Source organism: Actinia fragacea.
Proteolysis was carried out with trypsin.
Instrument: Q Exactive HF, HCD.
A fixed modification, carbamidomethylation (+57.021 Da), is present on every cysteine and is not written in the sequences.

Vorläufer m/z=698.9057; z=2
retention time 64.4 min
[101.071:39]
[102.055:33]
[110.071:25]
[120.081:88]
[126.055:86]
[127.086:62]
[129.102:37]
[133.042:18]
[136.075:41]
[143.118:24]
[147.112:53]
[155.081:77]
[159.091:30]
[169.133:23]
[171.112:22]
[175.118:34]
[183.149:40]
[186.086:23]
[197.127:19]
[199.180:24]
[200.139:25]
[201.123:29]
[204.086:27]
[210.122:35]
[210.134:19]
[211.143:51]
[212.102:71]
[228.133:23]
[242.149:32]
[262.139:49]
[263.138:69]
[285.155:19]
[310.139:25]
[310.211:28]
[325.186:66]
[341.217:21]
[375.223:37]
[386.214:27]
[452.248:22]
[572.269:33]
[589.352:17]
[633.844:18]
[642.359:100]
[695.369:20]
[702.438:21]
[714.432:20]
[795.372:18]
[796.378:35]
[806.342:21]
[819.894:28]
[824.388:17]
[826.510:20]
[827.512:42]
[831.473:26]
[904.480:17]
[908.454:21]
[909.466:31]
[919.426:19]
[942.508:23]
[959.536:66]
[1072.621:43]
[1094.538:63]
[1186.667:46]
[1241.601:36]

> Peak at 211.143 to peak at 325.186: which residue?
gap=114.043; residue=asparagine (N); residue mass=114.043

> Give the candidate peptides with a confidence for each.
LPNIQELTILDK (very strong)

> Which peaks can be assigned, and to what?
imm. Q = 101.071, imm. E = 102.055, y1-H2O = 129.102, y1 = 147.112, a2 = 183.149, b2 = 211.143, y2 = 262.139, b3 = 325.186, y3 = 375.223, y5 = 589.352, y11-NH3 2+ = 633.844, y11 2+ = 642.359, b6 = 695.369, y6 = 702.438, y7 = 831.473, y8-NH3 = 942.508, y8 = 959.536, y9 = 1072.621, y10 = 1186.667

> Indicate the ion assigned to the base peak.
You are looking at y11 2+ at m/z 642.359, which corresponds to the last 11 residues (PNIQELTILDK), charge 2+.

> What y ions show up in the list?
y1, y2, y3, y5, y6, y7, y8, y9, y10 and y11.